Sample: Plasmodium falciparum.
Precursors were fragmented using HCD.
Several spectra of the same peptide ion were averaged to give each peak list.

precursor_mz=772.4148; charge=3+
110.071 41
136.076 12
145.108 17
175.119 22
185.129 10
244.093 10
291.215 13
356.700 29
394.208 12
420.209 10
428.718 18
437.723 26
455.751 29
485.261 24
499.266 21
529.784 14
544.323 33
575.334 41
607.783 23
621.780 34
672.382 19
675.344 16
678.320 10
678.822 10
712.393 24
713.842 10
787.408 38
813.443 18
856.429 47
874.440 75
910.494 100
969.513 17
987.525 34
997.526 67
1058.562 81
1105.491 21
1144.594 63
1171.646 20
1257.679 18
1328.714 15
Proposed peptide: [iTRAQ4plex]-IGTQQDSIAIFSPTHGMVIR
Certainty: almost certain, 99%
Runners-up: nothing close
Mods: an iTRAQ 4-plex tag on the N-terminus
Chemical formula: C99[13C]3H167N28[15N]O30S
Theoretical neutral mass: 2314.2225 Da
Share of listed intensity explained: 78%
Backbone bonds with an ion: 13 of 19
Residues whose order the peaks leave open: I1-Q4, G16-I19
Peak labels:
* 910.49 = y8
* 1058.56 = b9
* 874.44 = b7
* 997.53 = y9
* 1144.59 = y10
* 856.43 = b7-H2O
* 110.07 = imm(H)
* 575.33 = y5
* 787.41 = b6
* 987.53 = b8
* 544.32 = b4
* 356.70 = y6++
* 455.75 = y8++
* 712.39 = y6
* 175.12 = y1
* 499.27 = y9++
* 1171.65 = b10
* 672.38 = b5
* 813.44 = y7
* 1257.68 = y11
* 145.11 = tag ion
* 969.51 = b8-H2O
* 1328.71 = y12
* 244.09 = int QD
* 185.13 = int IA